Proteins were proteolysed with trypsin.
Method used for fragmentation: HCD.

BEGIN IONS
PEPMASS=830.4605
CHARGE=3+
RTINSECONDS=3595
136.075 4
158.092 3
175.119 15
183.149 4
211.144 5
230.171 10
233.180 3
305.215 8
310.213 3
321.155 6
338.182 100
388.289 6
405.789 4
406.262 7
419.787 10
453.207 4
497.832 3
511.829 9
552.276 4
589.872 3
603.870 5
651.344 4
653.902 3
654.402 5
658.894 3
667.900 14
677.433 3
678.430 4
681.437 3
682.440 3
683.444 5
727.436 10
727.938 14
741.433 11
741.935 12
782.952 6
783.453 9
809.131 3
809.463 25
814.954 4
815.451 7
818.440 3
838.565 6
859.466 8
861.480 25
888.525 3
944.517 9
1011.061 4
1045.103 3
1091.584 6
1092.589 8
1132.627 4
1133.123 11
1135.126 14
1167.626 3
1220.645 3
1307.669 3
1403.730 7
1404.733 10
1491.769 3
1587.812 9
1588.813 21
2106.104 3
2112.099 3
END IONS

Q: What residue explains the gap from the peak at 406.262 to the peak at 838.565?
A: The gap comes to 432.303. The residue that fits is lysine (K) with a TMTpro tag, residue mass 432.302.

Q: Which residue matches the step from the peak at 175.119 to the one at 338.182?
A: The gap equals 163.063 and corresponds to tyrosine (Y), which has a residue mass of 163.063.

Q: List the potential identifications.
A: [+304.2071]-TK[+304.2071]PSPSQFM[+15.9949]PLVVDYR
Estimated confidence: confident

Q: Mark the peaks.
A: 136.08: Imm-Y, 158.09: y(1)-17, 175.12: y(1), 183.15: internal PL-28, 211.14: internal PL, 305.22: tag ion, 310.21: internal PLV, 321.16: y(2)-17, 338.18: y(2), 406.26: b(1), 419.79: b(2)^2, 453.21: y(3), 511.83: b(4)^2, 552.28: y(4), 603.87: b(6)^2, 651.34: y(5), 658.89: b(7)-18^2, 667.90: b(7)^2, 741.43: b(8)^2, 741.94: b(8)^2 isotope, 809.13: p-64^3, 814.95: b(9)^2, 815.45: b(9)^2 isotope, 838.57: b(2), 861.48: y(7), 944.52: y(8)-64, 1091.58: y(9)-64, 1092.59: y(9)-64 isotope, 1403.73: y(12)-64, 1404.73: y(12)-64 isotope, 1587.81: y(14)-64

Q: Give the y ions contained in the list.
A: y1, y2, y3, y4, y5 and y7.